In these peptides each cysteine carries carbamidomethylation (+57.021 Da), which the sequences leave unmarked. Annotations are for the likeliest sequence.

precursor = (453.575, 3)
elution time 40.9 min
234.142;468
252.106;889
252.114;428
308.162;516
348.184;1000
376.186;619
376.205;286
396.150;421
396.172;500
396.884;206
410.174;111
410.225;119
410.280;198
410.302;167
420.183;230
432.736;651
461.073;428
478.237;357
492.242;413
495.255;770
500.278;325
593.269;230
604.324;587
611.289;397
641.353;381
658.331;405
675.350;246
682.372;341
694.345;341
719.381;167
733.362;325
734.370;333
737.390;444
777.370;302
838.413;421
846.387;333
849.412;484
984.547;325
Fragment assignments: 234.142 [y2+]; 252.106 [b2+]; 348.184 [y3+]; 376.186 [b6++]; 432.736 [b7++]; 495.255 [y4+]; 604.324 [b5-H2O+]; 733.362 [b6-H2O+]
Call: HNKIEELFNSK
How sure: near certain, 99%
Calculated monoisotopic mass: 1357.6990 Da
Share of listed intensity explained: 35%
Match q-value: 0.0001
Protein's organism: Flavobacterium johnsoniae
Measured neutral mass: 1357.703 Da

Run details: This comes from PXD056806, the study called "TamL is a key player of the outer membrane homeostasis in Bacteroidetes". Sample source (organism): Flavobacterium johnsoniae. The sample: medium: CYE medium. enzyme=trypsin. Instrument | timsTOF Pro.